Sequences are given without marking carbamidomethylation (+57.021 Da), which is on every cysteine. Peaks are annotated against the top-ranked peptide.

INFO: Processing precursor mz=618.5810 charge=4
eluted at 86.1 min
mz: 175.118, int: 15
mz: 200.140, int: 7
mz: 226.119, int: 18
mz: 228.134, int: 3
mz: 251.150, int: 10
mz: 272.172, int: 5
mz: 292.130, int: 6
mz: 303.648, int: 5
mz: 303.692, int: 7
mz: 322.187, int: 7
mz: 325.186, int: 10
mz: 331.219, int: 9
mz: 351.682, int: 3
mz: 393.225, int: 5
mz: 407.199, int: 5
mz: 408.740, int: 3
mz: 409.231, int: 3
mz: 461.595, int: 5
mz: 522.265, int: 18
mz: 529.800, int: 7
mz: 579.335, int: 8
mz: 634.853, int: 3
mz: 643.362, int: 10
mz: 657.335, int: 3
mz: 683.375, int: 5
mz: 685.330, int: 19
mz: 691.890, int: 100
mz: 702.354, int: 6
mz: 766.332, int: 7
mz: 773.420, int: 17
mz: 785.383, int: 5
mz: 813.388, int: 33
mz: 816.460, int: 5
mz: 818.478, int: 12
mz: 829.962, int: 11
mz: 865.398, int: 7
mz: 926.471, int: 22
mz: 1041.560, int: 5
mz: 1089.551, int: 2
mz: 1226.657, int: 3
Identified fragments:
y1 +R 175.118
y2 +R 331.219
y7 816.460
y7^2+ 408.740
y9^2+ +LE 529.800
y10^2+ +V 579.335
y11^2+ +Q 643.362
y12^2+ +P 691.890
y12^3+ 461.595
y13^2+ +Y 773.420
y14^2+ +L 829.962
b2 +IH 251.150
b3 +A 322.187
b4 +A 393.225
b5 +E 522.265
b6 +Y 685.330
b7 +Q 813.388
b7^2+ 407.199
b8 +L 926.471
y9-17 1041.560
y11-17^2+ 634.853
y12-17^2+ 683.375
a6 657.335
internal QV-28 200.140
internal PQ 226.119
internal QV 228.134
internal YQ 292.130
internal PQV 325.186
Peptide candidates:
1. IHAAEYQLYPQVLESLGVERR (very strong)
Chemical formula: C111H175N31O33
Monoisotopic mass: 2470.2969 Da
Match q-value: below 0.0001
Species: Streptococcus mutans

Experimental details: Derived from Streptococcus mutans serotype C. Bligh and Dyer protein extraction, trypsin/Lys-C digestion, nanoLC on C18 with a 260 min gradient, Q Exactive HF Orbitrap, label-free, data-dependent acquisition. Conditions of this sample: material: cytoplasmic membrane; medium: Terleckyj defined medium; genotype: wild type. The enzyme used for digestion was trypsin. The spectra were recorded on Q Exactive HF.